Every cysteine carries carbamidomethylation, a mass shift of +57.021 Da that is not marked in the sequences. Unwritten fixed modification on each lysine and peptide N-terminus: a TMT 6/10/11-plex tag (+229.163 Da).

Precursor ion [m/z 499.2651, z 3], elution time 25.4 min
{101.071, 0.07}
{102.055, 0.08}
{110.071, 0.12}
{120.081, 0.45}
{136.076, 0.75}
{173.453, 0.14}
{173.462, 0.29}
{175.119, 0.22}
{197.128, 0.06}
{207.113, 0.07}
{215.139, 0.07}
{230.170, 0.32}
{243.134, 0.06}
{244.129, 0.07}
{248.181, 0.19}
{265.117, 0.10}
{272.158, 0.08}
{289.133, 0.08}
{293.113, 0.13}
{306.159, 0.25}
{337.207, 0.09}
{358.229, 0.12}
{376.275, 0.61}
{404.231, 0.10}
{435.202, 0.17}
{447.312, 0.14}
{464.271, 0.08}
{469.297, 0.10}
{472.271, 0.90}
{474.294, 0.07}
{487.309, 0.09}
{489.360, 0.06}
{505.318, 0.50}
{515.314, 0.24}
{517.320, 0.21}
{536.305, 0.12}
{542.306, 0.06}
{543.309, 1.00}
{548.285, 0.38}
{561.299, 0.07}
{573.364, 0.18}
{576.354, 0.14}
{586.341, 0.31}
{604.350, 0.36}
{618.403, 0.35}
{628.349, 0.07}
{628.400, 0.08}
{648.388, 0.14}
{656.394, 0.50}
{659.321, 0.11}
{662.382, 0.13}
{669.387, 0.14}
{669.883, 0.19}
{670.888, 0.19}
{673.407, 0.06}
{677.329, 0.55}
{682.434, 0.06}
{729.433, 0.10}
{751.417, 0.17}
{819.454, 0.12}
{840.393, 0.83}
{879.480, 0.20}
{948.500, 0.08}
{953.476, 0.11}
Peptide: QNALYEIEMR (prob. 0.99)
PTMs: only the fixed ones
Theoretical neutral mass: 1494.7704 Da
Precursor error: +2.1 ppm
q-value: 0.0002
Source protein: Cilia- and flagella- associated protein 210 (CFAP210, Q0VFZ6)
Neutral mass: 1494.773 Da
Stretches of unproven order: none
Interpreted peaks: y1 at 175.119, y2 at 306.159, y3 at 435.202, y4 at 548.285, y5 at 677.329, y6 at 840.393, y7 at 953.476, b1 at 358.229, b2 at 472.271, b3 at 543.309, b4 at 656.394, b5 at 819.454, b6 at 948.500, y2-NH3 at 289.133, y5-H2O at 659.321, a3 at 515.314, a4 at 628.400, internal-EI-CO at 215.139, internal-EI at 243.134, internal-YE-CO at 265.117, internal-YE at 293.113, imm. Q at 101.071, imm. E at 102.055, imm. Y at 136.076, intact tag at 230.170

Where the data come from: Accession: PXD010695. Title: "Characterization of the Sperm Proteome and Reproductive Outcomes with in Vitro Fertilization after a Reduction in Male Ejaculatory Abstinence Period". Species sampled: Homo sapiens. Recorded for this sample: material: sperm from semen; clinical group: normal. Proteins were proteolysed with trypsin. Recorded with HCD fragmentation (instrument: Orbitrap Fusion).